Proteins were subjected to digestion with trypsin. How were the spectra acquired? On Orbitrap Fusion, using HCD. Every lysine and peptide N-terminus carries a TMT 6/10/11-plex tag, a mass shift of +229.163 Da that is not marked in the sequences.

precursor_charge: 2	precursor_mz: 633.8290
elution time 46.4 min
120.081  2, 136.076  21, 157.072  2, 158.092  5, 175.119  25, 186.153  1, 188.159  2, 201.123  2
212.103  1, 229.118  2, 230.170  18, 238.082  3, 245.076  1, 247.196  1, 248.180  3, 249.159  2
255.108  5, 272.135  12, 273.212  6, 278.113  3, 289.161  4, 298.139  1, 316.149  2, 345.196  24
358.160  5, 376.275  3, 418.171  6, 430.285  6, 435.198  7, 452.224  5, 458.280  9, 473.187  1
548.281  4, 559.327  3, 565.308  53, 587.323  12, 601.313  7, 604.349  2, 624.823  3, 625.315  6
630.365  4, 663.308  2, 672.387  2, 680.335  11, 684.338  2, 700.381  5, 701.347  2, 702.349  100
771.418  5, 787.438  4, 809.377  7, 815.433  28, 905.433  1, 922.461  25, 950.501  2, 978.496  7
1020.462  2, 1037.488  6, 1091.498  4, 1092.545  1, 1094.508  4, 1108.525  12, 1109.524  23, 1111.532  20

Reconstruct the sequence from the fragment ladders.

Precursor (2+) at m/z 633.8290: neutral mass 1265.643 Da.

Take water plus a proton (19.018) as the start and read the y series from the C-terminus:
y1 175.119: +156.101 = R
y2 289.161: +114.042 = N
y3 452.224: +163.063 = Y
y4 565.308: +113.084 = L/I
y5 680.335: +115.027 = D
y6 809.377: +129.042 = E
y7 922.461: +113.084 = L/I
Delta (MH+ - last y): 344.19 = D with the terminal +229.16

b series (read from the N-terminus; start 1.007, a proton):
b1 345.196: +344.189 = D with the terminal +229.16
b2 458.280: +113.084 = L/I
b3 587.323: +129.043 = E
b4 702.349: +115.026 = D
b5 815.433: +113.084 = L/I
b6 978.496: +163.063 = Y
b7 1092.545: +114.049 = N
End of the b ladder to MH+ - H2O: 156.10 = R

The sequence assigned to this spectrum is DIEDIYNR, and its computed mass is 1265.645 Da. The mass differences alone cannot distinguish L from I.

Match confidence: 99%
Fragment matches:
175.119,y1
289.161,y2
452.224,y3
565.308,y4
680.335,y5
809.377,y6
922.461,y7
345.196,b1
458.280,b2
587.323,b3
702.349,b4
815.433,b5
978.496,b6
1092.545,b7
158.092,y1-NH3
272.135,y2-NH3
435.198,y3-NH3
548.281,y4-NH3
663.308,y5-NH3
905.433,y7-NH3
684.338,b4-H2O
430.285,a2
559.327,a3
787.438,a5
950.501,a6
624.823,precursor-H2O 2+
625.315,precursor-NH3 2+
201.123,internal DI-CO
229.118,internal DI
245.076,internal ED
278.113,internal YN
358.160,internal IED
136.076,immonium Y
230.170,whole tag